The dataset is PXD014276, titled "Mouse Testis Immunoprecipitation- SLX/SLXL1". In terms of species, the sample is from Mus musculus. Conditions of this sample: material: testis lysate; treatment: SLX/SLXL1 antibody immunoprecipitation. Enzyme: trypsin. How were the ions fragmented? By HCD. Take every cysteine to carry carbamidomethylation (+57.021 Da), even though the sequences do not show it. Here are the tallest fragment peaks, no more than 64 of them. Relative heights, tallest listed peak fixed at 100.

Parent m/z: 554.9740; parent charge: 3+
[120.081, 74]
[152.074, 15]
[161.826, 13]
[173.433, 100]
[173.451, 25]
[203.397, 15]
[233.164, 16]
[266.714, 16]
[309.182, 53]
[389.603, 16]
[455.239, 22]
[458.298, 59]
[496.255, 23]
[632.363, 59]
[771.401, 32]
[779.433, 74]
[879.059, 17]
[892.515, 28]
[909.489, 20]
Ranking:
  EKGQAVSALFSSPLTK (90%)
Precursor mass error: +0.8 ppm
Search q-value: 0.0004
Protein match: Family with sequence similarity 186, member B (Fam186b, D3Z420)
Ions assigned: imm. F = 120.081; y4+ = 458.298; b5-H2O+ = 496.255; y6+ = 632.363; b8+ = 771.401; y7+ = 779.433; y8+ = 892.515